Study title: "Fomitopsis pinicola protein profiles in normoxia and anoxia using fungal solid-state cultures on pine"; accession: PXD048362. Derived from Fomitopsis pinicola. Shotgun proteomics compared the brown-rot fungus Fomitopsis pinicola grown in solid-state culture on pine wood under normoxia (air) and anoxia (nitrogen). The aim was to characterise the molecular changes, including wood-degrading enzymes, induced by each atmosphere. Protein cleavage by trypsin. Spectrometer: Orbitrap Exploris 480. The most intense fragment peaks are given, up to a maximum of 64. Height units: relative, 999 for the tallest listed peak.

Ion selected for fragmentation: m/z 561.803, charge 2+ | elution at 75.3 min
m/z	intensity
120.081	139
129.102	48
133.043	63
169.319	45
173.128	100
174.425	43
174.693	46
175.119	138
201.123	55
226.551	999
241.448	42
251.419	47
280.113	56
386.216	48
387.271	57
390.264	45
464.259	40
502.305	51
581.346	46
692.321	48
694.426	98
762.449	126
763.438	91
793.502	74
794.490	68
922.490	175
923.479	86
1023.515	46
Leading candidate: VTC[+57.0215]FLDLVR (confidence 99%)
Modified residues: carbamidomethylation on C3; Elemental formula: C50H83N13O14S; Theoretical neutral mass: 1121.5903 Da; Matched intensity: 33%; Cleavages seen: 6 of 8; Precursor neutral mass: 1121.591 Da; Order taken from the database: F4-L5, L7-V8
Explained peaks: 120.081 imm F | 133.043 imm C(cam) | 173.128 a2 | 175.119 y1 | 201.123 b2 | 387.271 y3 | 502.305 y4 | 762.449 y6 | 922.490 y7 | 1023.515 y8